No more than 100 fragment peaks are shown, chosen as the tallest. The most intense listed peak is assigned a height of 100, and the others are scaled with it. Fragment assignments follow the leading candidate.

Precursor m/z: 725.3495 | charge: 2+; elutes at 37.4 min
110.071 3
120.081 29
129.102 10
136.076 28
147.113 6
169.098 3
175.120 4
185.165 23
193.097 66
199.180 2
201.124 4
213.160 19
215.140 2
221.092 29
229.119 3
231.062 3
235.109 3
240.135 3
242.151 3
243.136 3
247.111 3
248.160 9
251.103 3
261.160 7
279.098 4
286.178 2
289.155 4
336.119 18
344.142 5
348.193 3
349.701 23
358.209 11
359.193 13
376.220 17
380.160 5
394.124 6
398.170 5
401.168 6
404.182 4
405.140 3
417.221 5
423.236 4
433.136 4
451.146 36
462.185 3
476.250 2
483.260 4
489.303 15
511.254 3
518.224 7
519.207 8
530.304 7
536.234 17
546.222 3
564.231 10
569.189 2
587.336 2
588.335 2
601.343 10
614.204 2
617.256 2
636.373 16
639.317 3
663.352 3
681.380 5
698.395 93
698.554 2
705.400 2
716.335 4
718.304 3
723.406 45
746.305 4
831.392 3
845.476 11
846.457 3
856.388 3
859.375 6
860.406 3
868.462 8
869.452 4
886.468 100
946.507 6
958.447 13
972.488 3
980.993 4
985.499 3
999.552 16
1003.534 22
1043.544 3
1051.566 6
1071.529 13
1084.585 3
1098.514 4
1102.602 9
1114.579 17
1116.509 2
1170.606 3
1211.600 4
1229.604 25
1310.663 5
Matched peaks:
147.11	y1
248.16	y2
376.22	y3
489.30	y4
636.37	y5
723.41	y6
886.47	y7
999.55	y8
1114.58	y9
1229.60	y10
221.09	b2
336.12	b3
451.15	b4
564.23	b5
129.10	y1-18
358.21	y3-18
359.19	y3-17
705.40	y6-18
868.46	y7-18
1211.60	y10-18
433.14	b4-18
546.22	b5-18
193.10	a2
536.23	a5
201.12	int(DI-28)
229.12	int(DI)
231.06	int(DD)
235.11	int(SF)
242.15	int(IQ)
251.10	int(YS)
261.16	int(FI)
279.10	int(YD)
348.19	int(SFI)
380.16	int(YSF-18)
394.12	int(YDD)
398.17	int(YSF)
476.25	int(SFIQ)
511.25	int(IYSF)
120.08	Imm-F
136.08	Imm-Y
Best hit: GYDDIYSFIQTK
Match confidence: high
Next best: -
Modified residues: none; Calculated monoisotopic mass: 1448.6824 Da; Share of listed intensity explained: 59%; Bonds covered: 10 of 11; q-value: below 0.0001; Protein match: OmpA/MotB domain protein (Celly_0087, F0RFW2); Protein positions: 413-424; Protein's organism: Cellulophaga lytica; Observed mass: 1448.684 Da; Order not fixed by the main ion series: G1-Y2

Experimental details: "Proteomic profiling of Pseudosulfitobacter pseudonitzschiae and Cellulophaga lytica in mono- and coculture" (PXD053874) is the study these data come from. The study's record names Cellulophaga lytica and Pseudosulfitobacter pseudonitzschiae. Conditions of this sample: material: cells from agar colonies; medium: RMAR agar (1.2% agar). For digestion, trypsin was used. How were the spectra acquired? On Orbitrap Exploris 480, using HCD.